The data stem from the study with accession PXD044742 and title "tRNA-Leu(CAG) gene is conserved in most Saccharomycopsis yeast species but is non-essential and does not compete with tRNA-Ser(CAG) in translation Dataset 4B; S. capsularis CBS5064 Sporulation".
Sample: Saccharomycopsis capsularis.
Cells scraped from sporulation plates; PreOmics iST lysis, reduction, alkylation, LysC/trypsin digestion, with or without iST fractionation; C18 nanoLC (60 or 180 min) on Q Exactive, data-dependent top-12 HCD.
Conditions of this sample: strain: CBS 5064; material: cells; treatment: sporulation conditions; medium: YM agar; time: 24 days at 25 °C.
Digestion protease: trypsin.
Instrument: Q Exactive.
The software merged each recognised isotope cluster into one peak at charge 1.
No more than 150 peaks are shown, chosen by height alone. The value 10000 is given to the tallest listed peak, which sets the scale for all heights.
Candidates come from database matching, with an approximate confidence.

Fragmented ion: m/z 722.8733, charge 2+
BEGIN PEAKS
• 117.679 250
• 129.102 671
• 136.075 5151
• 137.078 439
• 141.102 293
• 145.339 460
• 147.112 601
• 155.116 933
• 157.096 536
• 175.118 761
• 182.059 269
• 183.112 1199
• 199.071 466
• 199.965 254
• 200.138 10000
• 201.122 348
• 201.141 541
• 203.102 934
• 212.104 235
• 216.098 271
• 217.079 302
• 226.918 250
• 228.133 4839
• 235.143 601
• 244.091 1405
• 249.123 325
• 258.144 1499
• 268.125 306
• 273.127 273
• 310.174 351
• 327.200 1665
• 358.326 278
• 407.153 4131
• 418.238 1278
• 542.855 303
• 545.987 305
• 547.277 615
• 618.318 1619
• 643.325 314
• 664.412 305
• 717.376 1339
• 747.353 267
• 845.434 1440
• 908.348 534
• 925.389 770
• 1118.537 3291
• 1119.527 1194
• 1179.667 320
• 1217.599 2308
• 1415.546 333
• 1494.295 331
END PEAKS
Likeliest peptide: NIVGSEQVAETAAR
ID confidence: high
Mods: none
Chemical formula: C59H101N19O23
Precursor mass error: +0.2 ppm
Share of listed intensity explained: 55%
Backbone bonds with an ion: 8 of 13
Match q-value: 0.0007
Neutral mass: 1443.732 Da
Cleavage: one end was not made by the enzyme
Interpreted peaks:
129.102  internal VG-CO
157.096  internal VG
175.118  y1
199.071  internal SE-H2O
200.138  a2
201.141  a2+i
217.079  internal SE
228.133  b2
310.174  b3-NH3
327.200  b3
418.238  y4
547.277  y5
618.318  y6
717.376  y7
845.434  y8
1118.537  y11
1217.599  y12